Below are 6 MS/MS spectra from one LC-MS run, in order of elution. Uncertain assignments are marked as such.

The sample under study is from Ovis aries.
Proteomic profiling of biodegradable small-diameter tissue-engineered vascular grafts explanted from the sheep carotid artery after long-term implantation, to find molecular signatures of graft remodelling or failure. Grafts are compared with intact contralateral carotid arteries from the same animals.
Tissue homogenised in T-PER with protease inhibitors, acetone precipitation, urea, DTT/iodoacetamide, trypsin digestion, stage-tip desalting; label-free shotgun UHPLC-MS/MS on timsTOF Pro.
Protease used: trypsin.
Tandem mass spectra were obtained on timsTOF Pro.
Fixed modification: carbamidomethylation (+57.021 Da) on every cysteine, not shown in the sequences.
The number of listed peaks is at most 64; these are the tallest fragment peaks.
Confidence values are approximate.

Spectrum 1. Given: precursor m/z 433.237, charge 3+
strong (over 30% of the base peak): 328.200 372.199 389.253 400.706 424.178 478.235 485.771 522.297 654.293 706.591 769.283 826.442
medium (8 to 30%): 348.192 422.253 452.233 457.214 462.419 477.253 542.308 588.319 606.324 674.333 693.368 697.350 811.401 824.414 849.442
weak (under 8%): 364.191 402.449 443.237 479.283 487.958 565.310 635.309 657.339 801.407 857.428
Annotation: 478.235 is y(4)+, 606.324 is y(5)+, 372.199 is y(6)++, 400.706 is y(7)++, 542.308 is y(10)++, 588.319 is y(5)-H2O+, 477.253 is y(9)-NH3++
Best candidate: DVLGLGHKEMAK (90%)
Modified residues: none | Bond coverage: 5 of 11

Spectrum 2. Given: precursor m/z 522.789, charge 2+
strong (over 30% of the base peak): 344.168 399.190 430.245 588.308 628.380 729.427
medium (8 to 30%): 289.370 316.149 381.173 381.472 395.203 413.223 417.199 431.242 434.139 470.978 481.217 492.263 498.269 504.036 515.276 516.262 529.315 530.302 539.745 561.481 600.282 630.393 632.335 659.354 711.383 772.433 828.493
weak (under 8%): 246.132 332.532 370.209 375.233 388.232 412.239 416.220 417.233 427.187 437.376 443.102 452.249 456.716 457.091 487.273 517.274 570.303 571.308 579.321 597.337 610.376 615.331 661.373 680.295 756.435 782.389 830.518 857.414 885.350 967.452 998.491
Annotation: 430.245 is y(4)+, 529.315 is y(5)+, 628.380 is y(6)+, 729.427 is y(7)+, 828.493 is y(8)+, 316.149 is b(3)+, 417.199 is b(4)+, 516.262 is b(5)+, 615.331 is b(6)+, 610.376 is y(6)-H2O+, 399.190 is b(4)-H2O+
Best candidate: TDVTVVPASR (99%)
Modified residues: none | Bond coverage: 5 of 9

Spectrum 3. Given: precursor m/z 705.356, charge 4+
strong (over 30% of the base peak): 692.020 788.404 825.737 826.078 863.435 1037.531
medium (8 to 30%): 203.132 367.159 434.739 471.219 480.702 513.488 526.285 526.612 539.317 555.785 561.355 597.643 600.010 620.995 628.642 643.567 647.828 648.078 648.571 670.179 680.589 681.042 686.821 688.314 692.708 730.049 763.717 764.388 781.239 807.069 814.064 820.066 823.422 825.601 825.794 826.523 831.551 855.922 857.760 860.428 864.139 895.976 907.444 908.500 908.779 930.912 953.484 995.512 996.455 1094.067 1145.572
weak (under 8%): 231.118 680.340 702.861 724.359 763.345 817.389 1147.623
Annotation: 788.404 is y(14)++, 895.976 is y(16)++, 597.643 is y(16)+++, 953.484 is y(17)++, 1037.531 is y(19)++, 692.020 is y(19)+++, 730.049 is y(20)+++, 763.717 is y(21)+++, 825.737 is y(23)+++, 863.435 is y(24)+++, 647.828 is y(24)++++, 680.589 is y(25)++++, 231.118 is b(2)+, 702.861 is y(12)-NH3++, 648.078 is y(24)++++ isotope, 826.078 is y(23)+++ isotope
Best candidate: VMLGETNPADSKPGTIRGDFCIQVGR (90%)
Modified residues: only the fixed ones | Bond coverage: 9 of 25

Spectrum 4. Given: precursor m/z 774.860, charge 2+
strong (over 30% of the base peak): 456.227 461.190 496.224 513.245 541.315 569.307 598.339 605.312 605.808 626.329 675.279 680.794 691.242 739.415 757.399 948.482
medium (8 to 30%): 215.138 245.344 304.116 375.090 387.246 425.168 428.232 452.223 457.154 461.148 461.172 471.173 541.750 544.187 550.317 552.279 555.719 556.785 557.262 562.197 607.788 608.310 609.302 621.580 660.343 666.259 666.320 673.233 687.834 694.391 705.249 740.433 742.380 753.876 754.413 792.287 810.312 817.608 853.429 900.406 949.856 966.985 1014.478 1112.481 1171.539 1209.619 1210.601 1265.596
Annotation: 810.312 is y(7)+, 513.245 is b(5)+, 626.329 is b(6)+, 739.415 is b(7)+, 461.190 is y(4)-H2O+, 705.249 is y(6)-H2O+, 792.287 is y(7)-H2O+, 496.224 is b(5)-NH3+, 609.302 is b(6)-NH3+, 598.339 is a(6)+
Best candidate: GIPNMLLSDEETET (60%); alternatively none of these (40%)

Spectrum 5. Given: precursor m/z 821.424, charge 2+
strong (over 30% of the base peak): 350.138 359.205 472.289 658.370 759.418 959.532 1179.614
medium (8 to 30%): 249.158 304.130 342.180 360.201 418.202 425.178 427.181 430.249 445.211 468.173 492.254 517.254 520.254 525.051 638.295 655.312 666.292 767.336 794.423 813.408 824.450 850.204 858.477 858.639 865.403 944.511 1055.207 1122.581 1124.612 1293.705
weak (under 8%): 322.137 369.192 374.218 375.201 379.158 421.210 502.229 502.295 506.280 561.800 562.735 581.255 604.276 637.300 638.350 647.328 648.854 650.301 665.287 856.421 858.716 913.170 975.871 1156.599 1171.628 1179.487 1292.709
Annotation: 359.205 is y(3)+, 472.289 is y(4)+, 658.370 is y(5)+, 759.418 is y(6)+, 858.477 is y(7)+, 959.532 is y(8)+, 1122.581 is y(9)+, 561.800 is y(9)++, 1179.614 is y(10)+, 1292.709 is y(11)+, 350.138 is b(3)+, 342.180 is y(3)-NH3+, 638.350 is y(11)-NH3++, 445.211 is b(4)-H2O+, 502.229 is b(5)-H2O+, 665.287 is b(6)-H2O+, 865.403 is b(8)-H2O+, 322.137 is a(3)+, 421.210 is int GYTV
Best candidate: EGYLGYTVTWLPSR (90%)
Modified residues: none | Bond coverage: 9 of 13

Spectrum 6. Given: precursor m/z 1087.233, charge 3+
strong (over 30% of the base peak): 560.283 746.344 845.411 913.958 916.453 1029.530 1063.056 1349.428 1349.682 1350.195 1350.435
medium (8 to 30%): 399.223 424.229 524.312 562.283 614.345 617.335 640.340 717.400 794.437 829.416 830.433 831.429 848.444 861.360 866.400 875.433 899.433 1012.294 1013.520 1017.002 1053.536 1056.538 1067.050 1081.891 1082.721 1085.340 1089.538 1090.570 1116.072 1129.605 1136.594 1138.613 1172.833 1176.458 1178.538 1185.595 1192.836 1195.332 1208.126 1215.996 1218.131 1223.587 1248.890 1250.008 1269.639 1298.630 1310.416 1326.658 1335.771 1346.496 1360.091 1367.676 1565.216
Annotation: 560.283 is y(5)+, 746.344 is y(7)+, 845.411 is y(8)+, 916.453 is y(9)+, 1029.530 is y(10)+, 614.345 is y(12)++, 913.958 is y(19)++, 829.416 is b(7)+, 1136.594 is b(10)+, 617.335 is b(11)++, 717.400 is b(13)++, 794.437 is b(15)++, 1017.002 is b(20)++, 1116.072 is b(22)++, 1208.126 is b(24)++, 899.433 is y(9)-NH3+, 1053.536 is y(22)-H2O++
Best candidate: (-17.03)-QGLYDRLPPLPVTPGMEGAGVVIAVGEGVNDR (90%)
Modified residues: cyclisation to pyroglutamate on the N-terminus | Bond coverage: 11 of 31